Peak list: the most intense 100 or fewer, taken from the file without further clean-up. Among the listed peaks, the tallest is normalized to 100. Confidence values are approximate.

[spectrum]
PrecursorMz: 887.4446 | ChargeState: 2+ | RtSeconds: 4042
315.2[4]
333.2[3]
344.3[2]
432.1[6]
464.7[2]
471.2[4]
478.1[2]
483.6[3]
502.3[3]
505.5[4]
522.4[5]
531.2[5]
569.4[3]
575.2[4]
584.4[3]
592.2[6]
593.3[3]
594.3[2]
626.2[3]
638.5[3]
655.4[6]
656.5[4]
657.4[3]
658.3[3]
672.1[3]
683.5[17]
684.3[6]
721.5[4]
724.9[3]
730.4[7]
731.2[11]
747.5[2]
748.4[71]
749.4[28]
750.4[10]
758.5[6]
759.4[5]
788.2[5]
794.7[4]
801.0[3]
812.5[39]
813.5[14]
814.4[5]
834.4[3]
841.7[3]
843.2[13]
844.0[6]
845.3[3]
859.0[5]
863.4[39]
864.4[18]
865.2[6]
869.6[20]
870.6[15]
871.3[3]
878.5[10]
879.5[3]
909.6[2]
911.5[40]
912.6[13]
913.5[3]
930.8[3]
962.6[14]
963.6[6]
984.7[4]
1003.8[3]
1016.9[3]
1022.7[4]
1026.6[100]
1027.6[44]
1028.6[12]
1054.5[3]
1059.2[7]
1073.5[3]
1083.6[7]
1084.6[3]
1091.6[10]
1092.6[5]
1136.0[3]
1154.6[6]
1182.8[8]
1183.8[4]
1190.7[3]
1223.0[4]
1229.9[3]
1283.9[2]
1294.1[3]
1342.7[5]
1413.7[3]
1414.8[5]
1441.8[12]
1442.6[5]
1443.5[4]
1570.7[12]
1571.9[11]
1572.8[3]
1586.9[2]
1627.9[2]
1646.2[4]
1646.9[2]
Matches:
- AQDRIVEVN[Deamidated]GVC[Carbamidomethyl]VEGK: 99%
Formula: C73H124N22O27S; Theoretical neutral mass: 1772.8727 Da; Backbone bonds with an ion: 12 of 15; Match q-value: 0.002; Precursor neutral mass: 1772.875 Da; Residues the ladder does not order: A1-R4
Identified fragments: 333.2 y(3), 748.4 y(7), 863.4 y(8), 962.6 y(9), 1091.6 y(10), 1190.7 y(11), 471.2 b(4), 584.4 b(5), 683.5 b(6), 812.5 b(7), 911.5 b(8), 1026.6 b(9), 1083.6 b(10), 1182.8 b(11), 1342.7 b(12), 1441.8 b(13), 1570.7 b(14), 1627.9 b(15), 1073.5 y(10)-H2O, 843.2 y(15)-H2O++, 655.4 a(6), 1413.7 a(13), 878.5 precursor-H2O++, 684.3 b(6) M+1, 749.4 y(7) M+1, 813.5 b(7) M+1, 864.4 y(8) M+1, 912.6 b(8) M+1, 963.6 y(9) M+1, 1027.6 b(9) M+1, 1084.6 b(10) M+1, 1092.6 y(10) M+1, 1183.8 b(11) M+1, 1442.6 b(13) M+1, 1571.9 b(14) M+1

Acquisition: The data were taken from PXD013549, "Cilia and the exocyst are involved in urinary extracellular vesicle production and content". Sample from Canis lupus familiaris. Experimental condition: strain: MDCK; material: extracellular vesicles from conditioned medium; medium: MEM with 5% exosome-depleted FBS; extract: ultracentrifugation pellet, tryptic digest. Proteins were digested with trypsin. The peptides were measured on LTQ Orbitrap Elite. MS2 resolution: low (0.5 m/z tolerance).